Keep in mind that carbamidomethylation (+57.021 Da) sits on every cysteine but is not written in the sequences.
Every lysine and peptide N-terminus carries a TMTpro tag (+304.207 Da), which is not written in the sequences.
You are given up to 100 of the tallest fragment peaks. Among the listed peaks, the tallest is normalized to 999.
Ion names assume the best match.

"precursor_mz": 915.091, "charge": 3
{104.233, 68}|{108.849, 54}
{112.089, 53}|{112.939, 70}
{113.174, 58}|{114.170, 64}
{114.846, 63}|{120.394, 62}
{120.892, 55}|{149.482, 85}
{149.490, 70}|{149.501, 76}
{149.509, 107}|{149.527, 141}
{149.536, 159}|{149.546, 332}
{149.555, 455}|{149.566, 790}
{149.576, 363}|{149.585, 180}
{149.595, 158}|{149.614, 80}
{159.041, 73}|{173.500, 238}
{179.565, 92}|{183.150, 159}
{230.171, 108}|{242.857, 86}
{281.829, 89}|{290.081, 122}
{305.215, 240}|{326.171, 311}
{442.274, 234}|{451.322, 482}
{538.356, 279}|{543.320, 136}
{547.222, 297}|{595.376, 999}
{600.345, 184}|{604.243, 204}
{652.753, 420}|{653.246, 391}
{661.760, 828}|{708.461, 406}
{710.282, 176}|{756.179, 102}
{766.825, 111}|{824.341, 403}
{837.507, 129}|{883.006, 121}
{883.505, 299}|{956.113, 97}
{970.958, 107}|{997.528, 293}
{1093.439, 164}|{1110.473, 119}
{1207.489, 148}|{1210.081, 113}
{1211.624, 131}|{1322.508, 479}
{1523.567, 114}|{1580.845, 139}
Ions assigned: no assignments
Call: unassigned
Precursor neutral mass: 2742.251 Da

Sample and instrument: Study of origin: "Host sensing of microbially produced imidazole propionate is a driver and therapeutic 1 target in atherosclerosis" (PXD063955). The sample was obtained from Mus musculus. The peptides come from proteins digested with trypsin. The measurements used Orbitrap Fusion as the mass spectrometer and HCD for fragmentation.